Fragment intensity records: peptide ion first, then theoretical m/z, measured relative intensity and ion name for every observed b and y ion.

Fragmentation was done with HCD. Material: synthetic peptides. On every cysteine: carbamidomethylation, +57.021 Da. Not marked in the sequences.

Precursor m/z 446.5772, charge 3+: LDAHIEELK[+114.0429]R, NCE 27
175.119 90 y1
229.118 40 b2
265.674 30 y3²⁺
417.257 100 y2
437.214 150 b4
519.788 240 y7²⁺
530.341 90 y3
555.307 230 y8²⁺
612.820 999 y9²⁺
659.383 80 y4
679.341 30 b6
788.426 290 y5
808.384 60 b7
901.510 220 y6

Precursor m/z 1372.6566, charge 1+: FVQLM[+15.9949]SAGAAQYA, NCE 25
375.203 280 b3
488.287 200 b4
635.322 480 b5
651.310 160 y7
722.354 200 b6
738.342 280 y8
793.391 649 b7
850.413 370 b8
885.377 270 y9
921.450 999 b9
992.487 819 b10
998.461 140 y10
1120.546 609 b11
1126.520 160 y11
1283.609 549 b12

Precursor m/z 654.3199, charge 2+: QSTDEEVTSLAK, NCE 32
147.113 470 y1
216.098 300 b2
218.150 649 y2
317.146 60 b3
331.234 250 y3
418.266 529 y4
432.173 30 b4
519.314 999 y5
546.775 40 y10²⁺
618.382 789 y6
690.258 40 b6
747.425 809 y7
876.467 619 y8
991.494 509 y9
1092.542 629 y10
1161.527 30 b11
1179.574 270 y11

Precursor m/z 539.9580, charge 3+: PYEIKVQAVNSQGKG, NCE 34
195.111 285 y4²⁺
204.134 666 y2
261.123 999 b2
261.156 809 y3
389.214 285 y4
390.166 928 b3
476.246 571 y5
503.250 500 b4
558.312 214 y11²⁺
590.289 666 y6
689.358 452 y7
760.395 500 y8
888.453 404 y9
987.522 333 y10

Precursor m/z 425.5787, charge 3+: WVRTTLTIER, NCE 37
175.119 999 y1
209.126 10 y3²⁺
272.156 30 b4²⁺
286.155 70 b2
304.162 440 y2
316.192 10 y5²⁺
417.246 529 y3
442.256 80 b3
486.287 40 b8²⁺
495.291 140 y8²⁺
518.293 939 y4
544.825 599 y9²⁺
550.809 20 b9²⁺
631.377 150 y5
644.352 260 b5
732.425 80 y6
757.436 60 b6
833.473 150 y7

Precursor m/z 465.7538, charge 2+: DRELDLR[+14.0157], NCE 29
189.135 230 y1
272.135 40 b2
302.219 999 y2
408.240 889 y6²⁺
417.246 50 y3
514.262 120 b4
530.330 90 y4
629.289 899 b5
659.372 150 y5
742.373 80 b6

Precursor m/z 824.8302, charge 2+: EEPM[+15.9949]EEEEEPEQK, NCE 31
147.113 30 y1
259.092 30 b2
275.171 40 y2
501.267 220 y4
503.181 60 b4
630.309 40 y5
632.223 30 b5
647.261 10 y10²⁺
695.788 999 y11²⁺
759.352 40 y6
761.266 30 b6
888.395 70 y7
890.308 60 b7
1017.437 70 y8
1146.480 80 y9
1293.515 20 y10
1390.568 40 y11

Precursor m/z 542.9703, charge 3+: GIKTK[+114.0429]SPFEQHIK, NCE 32
147.113 300 y1
171.113 170 b2
260.197 190 y2
321.700 60 b5²⁺
365.216 40 b6²⁺
397.256 290 y3
400.255 140 b4
449.743 589 y7²⁺
487.277 40 b8²⁺
493.259 90 y8²⁺
525.314 260 y4
614.328 140 y9²⁺
654.357 739 y5
664.852 190 y10²⁺
684.357 120 b11²⁺
728.899 699 y11²⁺
785.441 70 y12²⁺
801.425 629 y6
898.478 999 y7
985.510 410 y8
1230.648 50 b10

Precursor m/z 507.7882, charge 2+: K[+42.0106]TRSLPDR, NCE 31
175.119 999 y1
272.160 50 b2
363.219 10 b6²⁺
372.212 10 y6²⁺
387.199 140 y3
420.732 10 b7²⁺
428.262 60 b3
500.283 50 y4
515.294 40 b4
587.315 140 y5
628.378 260 b5
840.457 979 b7

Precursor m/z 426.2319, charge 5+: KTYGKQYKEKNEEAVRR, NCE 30
175.119 178 y1
251.166 202 y4²⁺
315.688 190 y5²⁺
380.209 262 y6²⁺
420.234 297 y10³⁺
437.230 500 y7²⁺
450.235 83 b4
474.588 309 y11³⁺
501.278 464 y8²⁺
559.973 131 y13³⁺
565.799 583 y9²⁺
578.330 71 b5
578.980 999 y14³⁺
629.847 262 y10²⁺
633.334 178 y15³⁺
711.378 274 y11²⁺
775.408 143 y12²⁺

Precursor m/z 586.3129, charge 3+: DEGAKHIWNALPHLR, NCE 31
175.119 228 y1
245.077 123 b2
261.661 140 y4²⁺
288.203 53 y2
302.098 70 b3
318.203 18 y5²⁺
373.135 35 b4
425.262 53 y3
469.230 35 b8²⁺
522.315 999 y4
526.251 88 b9²⁺
561.770 210 b10²⁺
618.312 53 b11²⁺
628.854 35 y10²⁺
635.399 105 y5
638.289 35 b6
692.902 18 y11²⁺
706.436 123 y6
735.368 18 b13²⁺
751.373 123 b7
756.931 105 y13²⁺
791.910 18 b14²⁺
820.479 158 y7
1006.558 70 y8

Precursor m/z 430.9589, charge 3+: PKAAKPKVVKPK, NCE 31
147.113 310 y1
226.155 999 b2
244.166 819 y2
285.702 330 y5²⁺
297.192 230 b3
361.240 140 b7²⁺
368.229 140 b4
372.261 190 y3
398.276 190 y7²⁺
410.774 130 b8²⁺
460.308 160 b9²⁺
471.329 240 y4
496.324 190 b5
497.842 100 y9²⁺
524.355 270 b10²⁺
533.361 879 y10²⁺
570.397 719 y5
572.882 80 b11²⁺
593.377 130 b6
597.408 539 y11²⁺
698.492 80 y6
795.545 370 y7
919.609 190 b9

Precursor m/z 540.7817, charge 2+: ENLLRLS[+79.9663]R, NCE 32
175.119 569 y1
244.093 999 b2
357.177 430 b3
611.302 120 y4
626.362 320 b5
724.387 140 y5
837.471 110 y6

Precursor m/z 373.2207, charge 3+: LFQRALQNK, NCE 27
147.113 70 y1
261.160 110 b2
365.222 20 y6²⁺
389.218 20 b3
429.251 490 y7²⁺
502.785 999 y8²⁺
573.336 20 y5
616.357 80 b5
729.437 30 y6